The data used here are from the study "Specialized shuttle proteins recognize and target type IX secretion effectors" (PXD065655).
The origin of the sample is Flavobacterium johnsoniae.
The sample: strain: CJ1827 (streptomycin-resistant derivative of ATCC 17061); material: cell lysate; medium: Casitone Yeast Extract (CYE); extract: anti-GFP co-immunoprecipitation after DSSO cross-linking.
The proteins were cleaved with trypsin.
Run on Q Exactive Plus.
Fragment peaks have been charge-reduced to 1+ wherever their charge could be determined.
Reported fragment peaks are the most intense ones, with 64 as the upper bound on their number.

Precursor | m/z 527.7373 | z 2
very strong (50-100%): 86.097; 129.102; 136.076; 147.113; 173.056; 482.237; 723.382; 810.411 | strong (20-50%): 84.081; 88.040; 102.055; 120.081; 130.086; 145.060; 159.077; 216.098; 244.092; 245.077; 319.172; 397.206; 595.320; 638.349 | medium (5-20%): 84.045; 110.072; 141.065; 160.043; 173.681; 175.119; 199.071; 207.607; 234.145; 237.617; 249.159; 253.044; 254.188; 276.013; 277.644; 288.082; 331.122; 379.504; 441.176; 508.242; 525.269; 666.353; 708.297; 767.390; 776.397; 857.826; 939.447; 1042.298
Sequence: DGDELQYSK
Confidence: near certain
Error: -1.3 ppm
Explained intensity: 54%
Backbone bonds with an ion: 8 of 8
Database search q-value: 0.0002
Protein match: Calcineurin-like phosphoesterase (SAMN05444388_102505, A0A1M5JGP1)
Residues: 798-806
Order taken from the database: none
Fragment annotation:
y1: 147.11
y2: 234.15
y3: 397.21
y4: 525.27
y5: 638.35
y6: 767.39
y8: 939.45
b2: 173.06
b3: 288.08
y1-H2O: 129.10
y1-NH3: 130.09
y4-NH3: 508.24
a1: 88.04
a2: 145.06
int DE: 245.08
Imm-E-H2O: 84.05
Imm-K-NH3: 84.08
Imm-L/I: 86.10
Imm-E: 102.06
Imm-Y: 136.08